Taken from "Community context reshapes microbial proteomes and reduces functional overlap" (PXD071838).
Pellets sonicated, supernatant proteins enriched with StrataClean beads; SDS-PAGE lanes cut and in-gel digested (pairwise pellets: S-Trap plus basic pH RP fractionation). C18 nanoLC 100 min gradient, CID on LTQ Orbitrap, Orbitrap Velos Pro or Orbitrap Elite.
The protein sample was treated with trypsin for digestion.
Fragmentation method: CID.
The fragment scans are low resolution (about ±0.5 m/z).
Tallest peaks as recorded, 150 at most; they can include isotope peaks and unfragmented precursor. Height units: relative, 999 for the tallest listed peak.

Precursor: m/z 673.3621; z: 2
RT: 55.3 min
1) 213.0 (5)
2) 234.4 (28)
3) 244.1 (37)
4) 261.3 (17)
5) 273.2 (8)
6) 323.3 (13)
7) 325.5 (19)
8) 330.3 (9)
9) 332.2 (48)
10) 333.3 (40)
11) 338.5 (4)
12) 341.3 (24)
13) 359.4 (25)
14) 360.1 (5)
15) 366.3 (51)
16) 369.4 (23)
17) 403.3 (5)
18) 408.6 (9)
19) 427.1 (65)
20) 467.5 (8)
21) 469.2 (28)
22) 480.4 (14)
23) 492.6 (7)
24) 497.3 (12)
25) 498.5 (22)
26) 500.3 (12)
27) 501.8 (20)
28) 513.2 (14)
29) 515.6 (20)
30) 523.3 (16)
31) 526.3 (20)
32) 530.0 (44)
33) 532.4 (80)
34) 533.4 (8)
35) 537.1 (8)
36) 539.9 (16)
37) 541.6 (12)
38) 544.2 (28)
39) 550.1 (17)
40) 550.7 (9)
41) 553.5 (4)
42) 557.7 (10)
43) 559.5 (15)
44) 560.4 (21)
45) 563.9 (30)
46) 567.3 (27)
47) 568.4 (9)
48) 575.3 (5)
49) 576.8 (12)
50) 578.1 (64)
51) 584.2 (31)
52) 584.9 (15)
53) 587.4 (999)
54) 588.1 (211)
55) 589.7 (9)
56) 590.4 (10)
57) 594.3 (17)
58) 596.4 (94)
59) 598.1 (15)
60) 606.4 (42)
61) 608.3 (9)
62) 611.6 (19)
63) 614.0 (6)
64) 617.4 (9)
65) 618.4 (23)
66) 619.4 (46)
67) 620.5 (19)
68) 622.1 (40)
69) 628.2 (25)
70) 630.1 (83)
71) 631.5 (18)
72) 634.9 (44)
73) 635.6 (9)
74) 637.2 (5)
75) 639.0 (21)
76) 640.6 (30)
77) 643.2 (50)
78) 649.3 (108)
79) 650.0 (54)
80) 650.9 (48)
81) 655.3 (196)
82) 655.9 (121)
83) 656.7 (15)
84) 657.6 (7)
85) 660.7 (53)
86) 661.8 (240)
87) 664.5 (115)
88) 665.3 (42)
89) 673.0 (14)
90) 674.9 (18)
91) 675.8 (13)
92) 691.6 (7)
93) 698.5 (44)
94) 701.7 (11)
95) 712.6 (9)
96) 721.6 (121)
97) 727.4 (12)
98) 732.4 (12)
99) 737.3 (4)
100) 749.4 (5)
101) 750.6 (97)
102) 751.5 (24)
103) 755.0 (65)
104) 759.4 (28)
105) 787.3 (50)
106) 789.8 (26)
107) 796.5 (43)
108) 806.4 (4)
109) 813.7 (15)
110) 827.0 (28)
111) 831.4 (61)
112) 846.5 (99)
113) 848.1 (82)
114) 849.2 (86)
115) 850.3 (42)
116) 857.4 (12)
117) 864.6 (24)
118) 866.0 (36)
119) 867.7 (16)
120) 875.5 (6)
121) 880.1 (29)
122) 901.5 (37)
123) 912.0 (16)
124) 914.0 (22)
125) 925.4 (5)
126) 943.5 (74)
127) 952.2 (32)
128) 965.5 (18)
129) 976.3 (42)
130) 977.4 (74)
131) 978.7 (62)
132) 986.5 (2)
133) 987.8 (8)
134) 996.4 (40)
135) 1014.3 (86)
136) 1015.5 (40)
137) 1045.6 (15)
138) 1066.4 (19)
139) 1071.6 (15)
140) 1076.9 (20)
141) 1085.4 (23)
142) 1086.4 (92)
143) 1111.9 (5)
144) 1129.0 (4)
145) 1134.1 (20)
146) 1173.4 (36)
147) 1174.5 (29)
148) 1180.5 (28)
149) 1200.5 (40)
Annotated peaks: 332.2: y4, 341.3: a4, 469.2: a6, 532.4: y6-H2O, 533.4: y6-H2O 13C, 587.4: y13++, 596.4: b7, 649.3: b8-H2O, 664.5: prec-H2O++, 750.6: y8, 751.5: y8 13C, 796.5: b9, 849.2: y9, 850.3: y9 13C, 943.5: b10, 977.4: y11, 996.4: b11-H2O, 1014.3: b11
First choice: ATPVGAVAQ(+0.98)FAAGGK
Estimated confidence: high
Chemical formula: C60H96N16O19
Calculated monoisotopic mass: 1344.7038 Da
Explained intensity: 35%
From protein: Pyruvate:ferredoxin oxidoreductase (SAMN02745229_01393, A0A1M5XY24)
Residues: 1007-1021
Species: Butyrivibrio fibrisolvens
Neutral mass: 1344.710 Da